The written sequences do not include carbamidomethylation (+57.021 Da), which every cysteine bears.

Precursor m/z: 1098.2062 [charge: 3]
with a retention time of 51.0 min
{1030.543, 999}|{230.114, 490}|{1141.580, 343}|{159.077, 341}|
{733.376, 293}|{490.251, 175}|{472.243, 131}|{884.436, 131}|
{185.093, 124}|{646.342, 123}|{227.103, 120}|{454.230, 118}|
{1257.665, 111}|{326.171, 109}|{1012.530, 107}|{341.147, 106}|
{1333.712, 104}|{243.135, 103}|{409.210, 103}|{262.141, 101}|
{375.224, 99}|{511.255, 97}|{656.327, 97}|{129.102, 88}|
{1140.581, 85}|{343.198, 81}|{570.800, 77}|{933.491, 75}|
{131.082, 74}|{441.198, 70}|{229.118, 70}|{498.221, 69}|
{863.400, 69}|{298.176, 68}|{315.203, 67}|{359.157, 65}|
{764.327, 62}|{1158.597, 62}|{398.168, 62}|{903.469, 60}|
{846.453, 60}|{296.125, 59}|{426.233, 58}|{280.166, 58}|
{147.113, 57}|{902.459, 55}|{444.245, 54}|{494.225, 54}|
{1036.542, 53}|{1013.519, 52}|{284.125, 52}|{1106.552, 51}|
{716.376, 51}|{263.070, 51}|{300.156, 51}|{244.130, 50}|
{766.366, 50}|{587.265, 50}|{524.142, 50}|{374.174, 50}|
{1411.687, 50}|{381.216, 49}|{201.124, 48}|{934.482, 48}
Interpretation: TGALEGPEVDGFVKDMM(+15.99)ELVQPSISGVDLDK
Match probability: 0.50
Runners-up: TGALEGPEVDGFVKDM(+15.99)MELVQPSISGVDLDK, 0.45
Same sequence; the site is what is uncertain.
Protein match: Secretagogin (SCGN, O76038)
Location: 214-244
Organism: Homo sapiens
Precursor neutral mass: 3291.597 Da
Labelled peaks (best match):
  129.102 y(1)-H2O
  131.082 a(2)
  147.113 y(1)
  159.077 b(2)
  185.093 int PS
  201.124 int SI
  227.103 int PE
  229.118 int EV
  230.114 b(3)
  243.135 int LE
  244.130 y(2)-H2O
  262.141 y(2)
  280.166 int PSI-H2O
  284.125 int EGP
  298.176 int PSI
  300.156 int LEG
  315.203 a(4)
  326.171 int PEV
  343.198 b(4)
  359.157 int SGVD
  375.224 y(3)
  426.233 int QPSI
  441.198 int PEVD
  444.245 a(5)
  454.230 b(5)-H2O
  472.243 b(5)
  490.251 y(4)
  498.221 int PEVDG
  511.255 b(6)-H2O
  570.800 y(11)-H2O 2+
  646.342 y(6)
  733.376 y(7)
  846.453 y(8)
  933.491 y(9)
  1012.530 y(10)-H2O
  1013.519 y(10)-NH3
  1030.543 y(10)
  1140.581 y(11)-H2O
  1141.580 y(11)-NH3
  1158.597 y(11)
  1257.665 y(12)

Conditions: The origin of the sample is Homo sapiens. Digestion of the proteins employed trypsin. Method used for fragmentation: HCD.